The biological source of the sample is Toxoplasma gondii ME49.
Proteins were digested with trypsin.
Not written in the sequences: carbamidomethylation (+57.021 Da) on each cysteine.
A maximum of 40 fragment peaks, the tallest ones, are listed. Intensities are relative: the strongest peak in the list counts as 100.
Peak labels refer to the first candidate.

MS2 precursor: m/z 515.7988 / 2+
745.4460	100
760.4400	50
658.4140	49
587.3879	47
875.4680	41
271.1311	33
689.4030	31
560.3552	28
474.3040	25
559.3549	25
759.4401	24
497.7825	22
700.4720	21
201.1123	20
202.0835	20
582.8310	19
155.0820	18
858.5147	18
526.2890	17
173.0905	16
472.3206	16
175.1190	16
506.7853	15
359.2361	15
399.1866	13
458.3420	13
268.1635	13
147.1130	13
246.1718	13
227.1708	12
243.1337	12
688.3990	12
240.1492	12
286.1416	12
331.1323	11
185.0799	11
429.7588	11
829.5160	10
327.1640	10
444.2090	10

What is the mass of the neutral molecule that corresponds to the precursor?
It comes to 1029.583 Da, via (m/z − 1.00728) × 2.

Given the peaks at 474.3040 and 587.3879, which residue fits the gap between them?
Subtraction gives 113.0839, which matches the residue mass of leucine or isoleucine (L/I) (113.0841).

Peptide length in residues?
9 amino acid residues.

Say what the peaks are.
y1 175.1190; y4 474.3040; y5 587.3879; y6 700.4720; y7 829.5160; b2 202.0835; b4 444.2090

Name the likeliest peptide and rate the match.
1. SNELISVLR [0.99]